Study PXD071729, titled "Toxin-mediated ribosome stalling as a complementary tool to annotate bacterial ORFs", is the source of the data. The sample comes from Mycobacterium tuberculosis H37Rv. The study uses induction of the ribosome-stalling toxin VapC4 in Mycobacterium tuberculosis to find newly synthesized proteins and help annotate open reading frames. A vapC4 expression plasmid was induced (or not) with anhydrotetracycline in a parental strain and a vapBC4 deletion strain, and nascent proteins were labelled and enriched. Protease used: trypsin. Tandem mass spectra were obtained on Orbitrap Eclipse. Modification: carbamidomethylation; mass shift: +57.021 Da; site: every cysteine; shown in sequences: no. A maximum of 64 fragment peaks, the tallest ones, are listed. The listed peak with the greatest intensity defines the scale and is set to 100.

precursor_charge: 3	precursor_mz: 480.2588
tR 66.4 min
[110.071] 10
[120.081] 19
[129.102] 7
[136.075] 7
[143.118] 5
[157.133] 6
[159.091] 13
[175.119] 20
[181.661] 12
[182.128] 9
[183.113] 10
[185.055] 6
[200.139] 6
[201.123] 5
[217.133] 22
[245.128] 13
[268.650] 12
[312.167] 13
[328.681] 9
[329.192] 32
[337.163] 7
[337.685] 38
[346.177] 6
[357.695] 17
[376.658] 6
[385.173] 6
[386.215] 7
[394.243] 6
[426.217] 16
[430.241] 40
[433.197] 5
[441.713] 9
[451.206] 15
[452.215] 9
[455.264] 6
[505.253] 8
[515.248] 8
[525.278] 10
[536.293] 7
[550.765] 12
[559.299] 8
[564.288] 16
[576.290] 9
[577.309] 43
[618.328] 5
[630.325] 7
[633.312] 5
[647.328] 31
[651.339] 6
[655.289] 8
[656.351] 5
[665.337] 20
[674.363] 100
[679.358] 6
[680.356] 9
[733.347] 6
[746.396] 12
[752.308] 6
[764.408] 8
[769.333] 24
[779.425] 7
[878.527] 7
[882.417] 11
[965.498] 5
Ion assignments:
y1	175.119
y3	329.192
y4	430.241
y5	577.309
y6	674.363
y6++	337.685
b4	337.163
b5	451.206
b6	564.288
b7	665.337
b8	764.408
y3-NH3	312.167
y5-H2O	559.299
y6-H2O	656.351
y6-H2O++	328.681
b5-H2O	433.197
b7-H2O	647.328
b8-H2O	746.396
a6	536.293
internal TV-H2O	183.113
internal TV	201.123
internal PF-CO	217.133
internal PF	245.128
internal PFT	346.177
imm(H)	110.071
imm(F)	120.081
Peptide: AAGHNITVPFTPGR picked at isotope +1 (prob. 90%)
PTMs: none | Monoisotopic mass: 1436.7524 Da | Bonds covered: 9 of 13 | Neutral mass: 1437.755 Da (M+1 peak) | Order not fixed by the main ion series: A1-H4, P12-G13